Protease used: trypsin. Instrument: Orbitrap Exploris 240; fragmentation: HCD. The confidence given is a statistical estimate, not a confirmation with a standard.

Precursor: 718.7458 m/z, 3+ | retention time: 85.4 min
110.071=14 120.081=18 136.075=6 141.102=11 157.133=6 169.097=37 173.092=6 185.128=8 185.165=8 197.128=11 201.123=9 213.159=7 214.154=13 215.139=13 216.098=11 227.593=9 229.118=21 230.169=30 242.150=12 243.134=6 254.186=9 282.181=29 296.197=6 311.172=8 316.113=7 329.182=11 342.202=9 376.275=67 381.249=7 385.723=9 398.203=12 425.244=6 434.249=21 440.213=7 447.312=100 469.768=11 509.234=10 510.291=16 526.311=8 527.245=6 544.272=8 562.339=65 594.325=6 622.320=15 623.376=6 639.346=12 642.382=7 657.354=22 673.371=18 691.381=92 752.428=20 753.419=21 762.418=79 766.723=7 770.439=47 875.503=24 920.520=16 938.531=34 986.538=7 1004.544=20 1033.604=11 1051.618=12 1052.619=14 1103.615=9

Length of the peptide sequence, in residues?
It has 18 residues.

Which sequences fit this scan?
QLSQSLLPAIVELAEDAK[TMT6plex] (99%)

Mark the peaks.
447.31  y2+
691.38  y4+
762.42  y5+
376.28  y1+
562.34  y3+
770.44  b7+
169.10  PA internal
938.53  b9+
230.17  intact tag
282.18  LPA internal
875.50  y6+
657.35  b6+
229.12  VE internal
753.42  b7-NH3+
1004.54  y7+
752.43  b7-H2O+
673.37  y4-H2O+
920.52  b9-H2O+
510.29  PAIVE internal
1052.62  b10+ isotope
215.14  EL-CO internal
214.15  a2+
639.35  b6-H2O+
1051.62  b10+
242.15  b2+
216.10  SQ internal
329.18  b3+
1033.60  b10-H2O+
141.10  PA-CO internal
342.20  IVE internal
1103.62  y8+
201.12  LS internal
311.17  b3-H2O+
544.27  b5+
185.17  IV-CO internal
185.13  AI internal
381.25  PAIV internal
316.11  AED internal
986.54  y7-H2O+
213.16  IV internal
440.21  b4-NH3+
623.38  PAIVEL internal
157.13  AI-CO internal
527.25  b5-NH3+
243.13  EL internal

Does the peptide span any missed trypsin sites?
Missed sites: 0.

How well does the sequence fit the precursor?
Theoretical m/z 718.7455; mass error +0.4 ppm.

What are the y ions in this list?
y1, y2, y3, y4, y5, y6, y7 and y8.

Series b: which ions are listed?
b2, b3, b5, b6, b7, b9 and b10.